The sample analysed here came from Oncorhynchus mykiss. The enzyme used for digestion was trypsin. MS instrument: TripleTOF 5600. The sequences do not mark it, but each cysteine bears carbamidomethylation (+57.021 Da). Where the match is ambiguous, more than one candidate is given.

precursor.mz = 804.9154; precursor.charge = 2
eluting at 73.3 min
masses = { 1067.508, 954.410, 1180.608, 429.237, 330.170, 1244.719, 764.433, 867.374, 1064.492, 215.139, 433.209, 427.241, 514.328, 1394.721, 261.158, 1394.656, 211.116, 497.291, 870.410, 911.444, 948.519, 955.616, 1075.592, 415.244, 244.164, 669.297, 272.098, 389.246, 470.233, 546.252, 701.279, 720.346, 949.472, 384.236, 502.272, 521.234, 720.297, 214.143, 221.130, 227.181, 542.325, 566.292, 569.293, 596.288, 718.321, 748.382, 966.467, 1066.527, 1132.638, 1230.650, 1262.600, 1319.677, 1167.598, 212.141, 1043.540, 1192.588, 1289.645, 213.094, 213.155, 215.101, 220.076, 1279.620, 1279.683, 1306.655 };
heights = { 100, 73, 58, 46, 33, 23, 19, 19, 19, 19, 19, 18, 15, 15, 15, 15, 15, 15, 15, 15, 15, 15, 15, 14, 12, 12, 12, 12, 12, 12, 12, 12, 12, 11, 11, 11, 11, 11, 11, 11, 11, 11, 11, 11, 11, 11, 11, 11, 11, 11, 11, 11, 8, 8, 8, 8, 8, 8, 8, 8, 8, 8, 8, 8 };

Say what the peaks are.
{"y3": 521.234, "y5": 720.346, "y8": 1067.508, "y9": 1180.608, "y10": 1279.683, "y11": 1394.721, "y12²⁺": 748.382, "b2": 215.139, "b3": 330.170, "b4": 429.237, "b5": 542.325, "a5": 514.328}

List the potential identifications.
{"ITDVIISFQAWCR": 0.99}